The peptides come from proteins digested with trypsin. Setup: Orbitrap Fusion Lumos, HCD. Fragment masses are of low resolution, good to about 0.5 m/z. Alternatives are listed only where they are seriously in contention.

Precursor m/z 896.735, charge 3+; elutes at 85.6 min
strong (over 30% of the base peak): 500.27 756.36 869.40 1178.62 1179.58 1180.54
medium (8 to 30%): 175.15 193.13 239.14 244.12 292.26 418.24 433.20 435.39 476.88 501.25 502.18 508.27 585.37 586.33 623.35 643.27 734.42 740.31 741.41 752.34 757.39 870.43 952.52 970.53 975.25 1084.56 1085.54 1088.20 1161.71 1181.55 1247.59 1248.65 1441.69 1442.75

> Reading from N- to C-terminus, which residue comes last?
Residue: serine (S).

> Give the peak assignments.
y2-H2O at 175.15, y2 at 193.13, b2 at 239.14, b8^2 at 435.39, a5 at 500.27, y6 or b6 at 643.27, y7 at 740.31, y7 isotope at 741.41, b7 at 756.36, b7 isotope at 757.39, b8 at 869.40, b8 isotope at 870.43, b9-H2O at 952.52, b9 at 970.53, b18^2 at 975.25, b10 at 1084.56, b10 isotope at 1085.54, b20^2 at 1088.20, b21^2 at 1161.71, b11-H2O at 1179.58, b11-H2O isotope at 1180.54, y12 at 1247.59, b13 at 1441.69, b13 isotope at 1442.75

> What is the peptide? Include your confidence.
THSDSDILTNIEDPSSHVPEFSSSS (near certain, 99%)